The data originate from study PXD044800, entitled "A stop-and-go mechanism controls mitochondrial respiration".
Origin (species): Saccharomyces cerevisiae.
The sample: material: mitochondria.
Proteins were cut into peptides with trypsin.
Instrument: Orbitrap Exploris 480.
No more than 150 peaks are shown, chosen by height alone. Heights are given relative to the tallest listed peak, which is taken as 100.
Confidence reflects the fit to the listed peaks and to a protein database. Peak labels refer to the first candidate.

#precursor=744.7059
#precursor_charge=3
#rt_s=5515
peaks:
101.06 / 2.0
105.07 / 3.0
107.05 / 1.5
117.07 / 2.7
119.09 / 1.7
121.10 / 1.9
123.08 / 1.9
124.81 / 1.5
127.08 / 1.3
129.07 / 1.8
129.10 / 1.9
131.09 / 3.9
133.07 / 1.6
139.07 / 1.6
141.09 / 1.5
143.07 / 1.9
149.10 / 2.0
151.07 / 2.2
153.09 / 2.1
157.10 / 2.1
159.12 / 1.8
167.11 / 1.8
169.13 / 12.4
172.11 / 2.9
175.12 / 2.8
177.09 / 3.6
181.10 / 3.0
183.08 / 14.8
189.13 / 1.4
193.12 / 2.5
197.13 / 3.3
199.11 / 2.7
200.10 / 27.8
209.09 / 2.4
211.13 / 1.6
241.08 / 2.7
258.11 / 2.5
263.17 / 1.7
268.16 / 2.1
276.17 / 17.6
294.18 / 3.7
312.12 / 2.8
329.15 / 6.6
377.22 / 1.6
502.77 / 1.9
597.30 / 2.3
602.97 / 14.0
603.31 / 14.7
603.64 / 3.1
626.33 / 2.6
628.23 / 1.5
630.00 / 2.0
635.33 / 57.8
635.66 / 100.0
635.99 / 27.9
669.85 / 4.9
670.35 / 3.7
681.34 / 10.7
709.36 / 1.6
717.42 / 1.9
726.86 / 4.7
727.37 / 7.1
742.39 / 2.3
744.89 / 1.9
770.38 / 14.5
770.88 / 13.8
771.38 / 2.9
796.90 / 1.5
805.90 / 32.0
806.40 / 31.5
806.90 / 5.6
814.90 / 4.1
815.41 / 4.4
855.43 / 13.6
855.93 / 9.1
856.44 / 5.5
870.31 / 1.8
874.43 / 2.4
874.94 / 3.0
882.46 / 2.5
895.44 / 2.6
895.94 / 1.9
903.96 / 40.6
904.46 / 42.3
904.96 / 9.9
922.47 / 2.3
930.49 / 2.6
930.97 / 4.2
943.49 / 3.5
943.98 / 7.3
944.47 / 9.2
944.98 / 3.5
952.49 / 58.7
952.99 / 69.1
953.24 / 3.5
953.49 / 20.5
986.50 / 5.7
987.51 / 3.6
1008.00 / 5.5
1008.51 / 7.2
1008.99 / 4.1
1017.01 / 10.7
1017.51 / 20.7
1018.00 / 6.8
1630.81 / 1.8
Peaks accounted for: 169.13 [PV-CO internal], 172.11 [a2], 175.12 [y1], 183.08 [b2-NH3], 197.13 [PV internal], 199.11 [TP internal], 200.10 [b2], 258.11 [QE internal], 268.16 [PVA internal], 276.17 [y2], 294.18 [PPV internal], 312.12 [b3-NH3], 329.15 [b3], 635.33 [y17(3+)], 635.66 [y17(3+) isotope], 635.99 [y17(3+) 2nd isotope], 669.85 [y11(2+)], 670.35 [y11(2+) isotope], 726.86 [y12(2+)], 727.37 [y12(2+) isotope], 742.39 [y6-NH3], 770.38 [y13(2+)], 770.88 [y13(2+) isotope], 771.38 [y13(2+) 2nd isotope], 796.90 [y14-H2O(2+)], 805.90 [y14(2+)], 806.40 [y14(2+) isotope], 806.90 [y14(2+) 2nd isotope], 855.43 [y15(2+)], 855.93 [y15(2+) isotope], 856.44 [y15(2+) 2nd isotope], 895.44 [y16-NH3(2+)], 895.94 [y16-NH3(2+) isotope], 903.96 [y16(2+)], 904.46 [y16(2+) isotope], 904.96 [y16(2+) 2nd isotope], 943.49 [y17-H2O(2+)], 943.98 [y17-NH3(2+)], 952.49 [y17(2+)], 952.99 [y17(2+) isotope], 953.49 [y17(2+) 2nd isotope], 986.50 [y8-NH3], 987.51 [y8-NH3 isotope], 1008.00 [y18-H2O(2+)], 1008.51 [y18-H2O(2+) isotope], 1017.01 [y18(2+)], 1017.51 [y18(2+) isotope]
Proposed peptide: AQEPPVASNSFTPFPRTETR
Confidence: confident
Lower-ranked matches: -
Mods: none | Mass error: -0.5 ppm | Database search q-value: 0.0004 | Protein match: Dihydrolipoyllysine-residue succinyltransferase component of 2-oxoglutarate dehydrogenase complex, mitochondrial (KGD2, P19262) | Position in protein: 218-237 | Stretches of unproven order: A1-Q2, S10-E18